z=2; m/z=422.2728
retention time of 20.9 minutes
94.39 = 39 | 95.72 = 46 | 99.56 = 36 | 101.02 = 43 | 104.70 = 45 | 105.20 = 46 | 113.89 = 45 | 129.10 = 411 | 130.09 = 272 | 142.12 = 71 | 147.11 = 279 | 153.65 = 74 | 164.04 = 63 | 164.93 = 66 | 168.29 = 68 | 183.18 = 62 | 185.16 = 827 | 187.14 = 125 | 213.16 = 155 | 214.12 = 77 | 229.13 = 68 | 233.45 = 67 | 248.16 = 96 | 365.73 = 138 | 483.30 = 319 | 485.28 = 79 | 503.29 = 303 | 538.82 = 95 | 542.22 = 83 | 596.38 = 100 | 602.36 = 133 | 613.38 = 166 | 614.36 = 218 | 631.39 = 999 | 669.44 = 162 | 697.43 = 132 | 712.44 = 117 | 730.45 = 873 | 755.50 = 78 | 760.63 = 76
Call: LVNRLTK (firm)
Mods: none | Calculated monoisotopic mass: 842.5338 Da | Mass error: -3.2 ppm | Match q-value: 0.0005 | Protein match: DNA primase (dnaG, A5FIZ9) | Taxon: Flavobacterium johnsoniae | Order not fixed by the main ion series: N3-R4
Fragment matches:
* 129.10 = y1-H2O+
* 130.09 = y1-NH3+
* 147.11 = y1+
* 185.16 = a2+
* 213.16 = b2+
* 214.12 = internal VN
* 248.16 = y2+
* 365.73 = y6++
* 483.30 = b4+
* 485.28 = internal NRLT
* 596.38 = b5+
* 613.38 = y5-H2O+
* 614.36 = y5-NH3+
* 631.39 = y5+
* 669.44 = a6+
* 697.43 = b6+
* 712.44 = y6-H2O+
* 730.45 = y6+

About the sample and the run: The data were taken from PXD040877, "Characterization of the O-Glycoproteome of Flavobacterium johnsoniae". The specimen is from Flavobacterium johnsoniae UW101. Recorded for this sample: strain: UW101; extract: SDS-PAGE gel bands, trypsin digest. Digestion was done with trypsin. The measurements were made on Orbitrap Fusion Lumos.